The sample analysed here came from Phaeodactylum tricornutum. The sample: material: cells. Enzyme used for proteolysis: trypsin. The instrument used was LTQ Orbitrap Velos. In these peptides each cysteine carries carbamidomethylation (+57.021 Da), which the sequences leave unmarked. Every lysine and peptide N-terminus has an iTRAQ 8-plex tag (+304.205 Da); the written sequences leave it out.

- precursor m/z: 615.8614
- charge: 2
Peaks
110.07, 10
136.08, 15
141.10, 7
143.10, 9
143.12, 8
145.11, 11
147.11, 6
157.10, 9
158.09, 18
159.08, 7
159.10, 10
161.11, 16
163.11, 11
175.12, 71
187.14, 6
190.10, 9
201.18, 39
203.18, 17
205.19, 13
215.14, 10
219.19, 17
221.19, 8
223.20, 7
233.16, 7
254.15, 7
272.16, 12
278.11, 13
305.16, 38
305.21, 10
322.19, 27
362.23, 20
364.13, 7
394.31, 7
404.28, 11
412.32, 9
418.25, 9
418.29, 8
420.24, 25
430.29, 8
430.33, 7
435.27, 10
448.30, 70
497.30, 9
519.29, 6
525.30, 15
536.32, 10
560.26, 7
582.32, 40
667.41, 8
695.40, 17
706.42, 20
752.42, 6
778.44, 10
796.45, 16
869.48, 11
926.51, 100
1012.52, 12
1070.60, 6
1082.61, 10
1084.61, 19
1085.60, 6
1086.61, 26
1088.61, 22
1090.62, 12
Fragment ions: y1 at 175.12 | y2 at 322.19 | y3 at 435.27 | y4 at 536.32 | y6 at 706.42 | y7 at 869.48 | b1 at 362.23 | b2 at 525.30 | b3 at 582.32 | b4 at 695.40 | b5 at 796.45 | y1-NH3 at 158.09 | y2-NH3 at 305.16 | y3-NH3 at 418.25 | y4-NH3 at 519.29 | b5-H2O at 778.44 | a2 at 497.30 | a4 at 667.41 | int. GIT-H2O at 254.15 | int. GIT at 272.16 | immonium Y at 136.08 | cleaved tag at 305.21
Match: GYGITLFR
Probability correct: 99%
Close rivals: none
Modifications: only the fixed ones
Elemental formula: C51[13C]7H91N14[15N]O14
Share of listed intensity explained: 39%
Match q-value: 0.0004
Source protein: Uncharacterized protein (PTTT1_LOCUS18269, A0A8J9X361)
Neutral mass: 1229.708 Da